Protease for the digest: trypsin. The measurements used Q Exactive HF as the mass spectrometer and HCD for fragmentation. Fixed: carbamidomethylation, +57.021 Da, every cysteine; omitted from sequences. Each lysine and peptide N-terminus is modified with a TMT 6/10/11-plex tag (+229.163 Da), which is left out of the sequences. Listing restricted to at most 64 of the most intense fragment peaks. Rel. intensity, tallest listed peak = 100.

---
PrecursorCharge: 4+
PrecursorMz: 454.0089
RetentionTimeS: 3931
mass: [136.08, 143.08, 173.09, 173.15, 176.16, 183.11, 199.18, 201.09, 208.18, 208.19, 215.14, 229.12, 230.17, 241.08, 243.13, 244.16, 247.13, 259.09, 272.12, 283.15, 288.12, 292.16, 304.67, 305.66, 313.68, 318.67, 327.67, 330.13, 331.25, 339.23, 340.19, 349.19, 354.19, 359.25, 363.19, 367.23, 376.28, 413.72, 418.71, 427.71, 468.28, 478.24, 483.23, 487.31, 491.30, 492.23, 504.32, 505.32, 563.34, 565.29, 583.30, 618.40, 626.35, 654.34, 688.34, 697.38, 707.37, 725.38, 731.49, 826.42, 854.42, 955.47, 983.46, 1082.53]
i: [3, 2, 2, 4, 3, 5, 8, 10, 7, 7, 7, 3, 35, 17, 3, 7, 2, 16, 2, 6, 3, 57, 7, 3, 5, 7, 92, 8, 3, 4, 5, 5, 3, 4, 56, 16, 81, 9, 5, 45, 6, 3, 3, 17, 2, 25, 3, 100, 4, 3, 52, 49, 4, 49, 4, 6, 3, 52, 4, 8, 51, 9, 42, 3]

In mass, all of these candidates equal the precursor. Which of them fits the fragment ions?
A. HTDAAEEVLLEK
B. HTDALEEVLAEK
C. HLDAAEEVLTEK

Answer: A
For the b and y ions, the match counts are 17 for A, 8 for B and 3 for C.

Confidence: 99%
Fragment matches: y2 = 505.32, b4²⁺ = 327.67, y1 = 376.28, b3²⁺ = 292.16, b5²⁺ = 363.19, b5 = 725.38, b3 = 583.30, b6 = 854.42, y3 = 618.40, b4 = 654.34, b6²⁺ = 427.71, b7 = 983.46, intact tag = 230.17, b7²⁺ = 492.23, y2-H2O = 487.31, int. EE-H2O = 241.08, b1 = 367.23, int. EE = 259.09, int. AE = 201.09, a7 = 955.47, a6 = 826.42, int. AEE = 330.13, b4-H2O²⁺ = 318.67, y2-H2O²⁺ = 244.16, int. LE-CO = 215.14, a5 = 697.38, b2 = 468.28, b3-H2O²⁺ = 283.15, b6-H2O²⁺ = 418.71, a1 = 339.23, y4 = 731.49, a4 = 626.35, y1-NH3 = 359.25, int. EV = 229.12, b7-H2O²⁺ = 483.23, int. LE = 243.13, b3-H2O = 565.29, b5-H2O²⁺ = 354.19, b5-H2O = 707.37, b8 = 1082.53, int. TDA = 288.12, int. AAE = 272.12, int. AE-CO = 173.09, int. AA = 143.08